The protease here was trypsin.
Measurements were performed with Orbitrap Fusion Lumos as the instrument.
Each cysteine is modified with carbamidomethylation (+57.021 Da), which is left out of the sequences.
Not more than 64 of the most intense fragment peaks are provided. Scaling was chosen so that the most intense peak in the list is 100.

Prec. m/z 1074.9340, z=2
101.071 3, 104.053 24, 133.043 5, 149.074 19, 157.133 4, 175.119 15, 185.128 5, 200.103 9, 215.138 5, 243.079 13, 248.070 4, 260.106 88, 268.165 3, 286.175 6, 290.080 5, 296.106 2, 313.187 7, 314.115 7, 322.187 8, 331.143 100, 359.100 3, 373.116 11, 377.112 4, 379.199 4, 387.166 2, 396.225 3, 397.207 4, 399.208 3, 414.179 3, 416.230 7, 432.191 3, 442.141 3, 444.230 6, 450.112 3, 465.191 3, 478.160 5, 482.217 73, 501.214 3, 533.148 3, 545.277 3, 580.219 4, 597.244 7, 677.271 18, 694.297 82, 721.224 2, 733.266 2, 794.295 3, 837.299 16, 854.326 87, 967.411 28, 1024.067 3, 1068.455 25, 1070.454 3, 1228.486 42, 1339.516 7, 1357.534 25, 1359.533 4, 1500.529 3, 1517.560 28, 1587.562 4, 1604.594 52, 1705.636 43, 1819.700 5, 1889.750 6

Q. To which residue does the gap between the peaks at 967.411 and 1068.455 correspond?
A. That is a gap of 101.044, so it matches threonine (T) (residue mass 101.048).

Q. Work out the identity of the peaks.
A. 175.119 [y1+] | 322.187 [y2+] | 482.217 [y3+] | 597.244 [y4+] | 694.297 [y5+] | 854.326 [y6+] | 967.411 [y7+] | 1068.455 [y8+] | 1228.486 [y9+] | 1357.534 [y10+] | 1517.560 [y11+] | 1604.594 [y12+] | 1705.636 [y13+] | 1889.750 [y15+] | 260.106 [b2+] | 331.143 [b3+] | 444.230 [b4+] | 545.277 [b5+] | 465.191 [y3-NH3+] | 580.219 [y4-NH3+] | 677.271 [y5-NH3+] | 837.299 [y6-NH3+] | 1339.516 [y10-H2O+] | 1500.529 [y11-NH3+] | 1587.562 [y12-NH3+] | 243.079 [b2-NH3+] | 314.115 [b3-NH3+] | 416.230 [a4+] | 157.133 [int. AL-CO] | 185.128 [int. AL] | 200.103 [int. QA] | 215.138 [int. LT] | 248.070 [int. SC] | 268.165 [int. ALT-H2O] | 286.175 [int. ALT] | 290.080 [int. CE] | 313.187 [int. QAL] | 359.100 [int. SCE-H2O] | 373.116 [int. CPD] | 377.112 [int. SCE] | 450.112 [int. CEC] | 478.160 [int. TSCE] | 533.148 [int. CPDC] | 101.071 [imm. Q] | 104.053 [imm. M] | 133.043 [imm. C(cam)]

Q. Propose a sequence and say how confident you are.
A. MQALTSCECTICPDCFR - 0.99

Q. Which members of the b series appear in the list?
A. b2, b3, b4 and b5.

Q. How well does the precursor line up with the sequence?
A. With a calculated m/z of 1074.9356, the error comes to -1.5 ppm.

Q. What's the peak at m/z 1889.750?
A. Peak at m/z 1889.750, assigned y15+: the last 15 residues (ALTSCECTICPDCFR), charge 1+.